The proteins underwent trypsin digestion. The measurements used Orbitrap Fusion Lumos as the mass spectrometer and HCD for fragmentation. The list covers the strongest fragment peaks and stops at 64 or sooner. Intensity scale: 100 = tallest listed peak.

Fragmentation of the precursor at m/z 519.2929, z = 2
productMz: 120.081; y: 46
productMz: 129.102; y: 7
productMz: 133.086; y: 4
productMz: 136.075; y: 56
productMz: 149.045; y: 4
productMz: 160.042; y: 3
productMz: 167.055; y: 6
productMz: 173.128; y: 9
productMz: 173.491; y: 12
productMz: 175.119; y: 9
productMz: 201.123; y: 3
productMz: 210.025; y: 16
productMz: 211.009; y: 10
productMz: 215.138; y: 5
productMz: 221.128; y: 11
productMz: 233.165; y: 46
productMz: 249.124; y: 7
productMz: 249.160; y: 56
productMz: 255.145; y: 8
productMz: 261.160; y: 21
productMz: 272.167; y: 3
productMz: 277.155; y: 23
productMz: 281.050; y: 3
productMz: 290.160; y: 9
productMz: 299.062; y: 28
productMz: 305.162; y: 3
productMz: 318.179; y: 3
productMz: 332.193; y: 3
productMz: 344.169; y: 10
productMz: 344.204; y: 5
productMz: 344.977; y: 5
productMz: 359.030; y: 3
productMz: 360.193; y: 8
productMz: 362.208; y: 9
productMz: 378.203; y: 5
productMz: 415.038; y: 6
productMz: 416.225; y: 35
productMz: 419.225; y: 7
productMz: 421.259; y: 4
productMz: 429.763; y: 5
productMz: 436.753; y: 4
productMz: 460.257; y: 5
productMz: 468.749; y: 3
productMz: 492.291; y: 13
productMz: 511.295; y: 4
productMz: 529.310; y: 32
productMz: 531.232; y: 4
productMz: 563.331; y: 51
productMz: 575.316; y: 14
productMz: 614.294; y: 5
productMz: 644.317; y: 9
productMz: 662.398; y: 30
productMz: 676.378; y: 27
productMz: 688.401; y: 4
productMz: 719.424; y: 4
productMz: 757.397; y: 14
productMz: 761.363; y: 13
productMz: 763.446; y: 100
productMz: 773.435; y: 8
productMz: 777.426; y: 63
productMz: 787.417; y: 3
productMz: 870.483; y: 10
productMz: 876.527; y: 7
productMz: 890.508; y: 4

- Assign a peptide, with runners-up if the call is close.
  * FLTFLGSPR, very strong, 99%

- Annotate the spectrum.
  {"120.081": "imm. F", "175.119": "y1", "233.165": "a2", "255.145": "y2-NH3", "261.160": "b2", "318.179": "int(FLG)", "362.208": "b3", "416.225": "y4", "419.225": "int(TFLG)", "436.753": "y8-H2O 2+", "511.295": "y5-H2O", "529.310": "y5", "676.378": "y6", "777.426": "y7", "890.508": "y8"}

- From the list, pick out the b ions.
  b2 and b3.

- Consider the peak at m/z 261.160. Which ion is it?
  What appears at m/z 261.160 is b2, namely the first 2 residues (FL), charge 1+.

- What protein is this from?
  Heparanase (Hpse, Q6YGZ1), residues 63 to 71.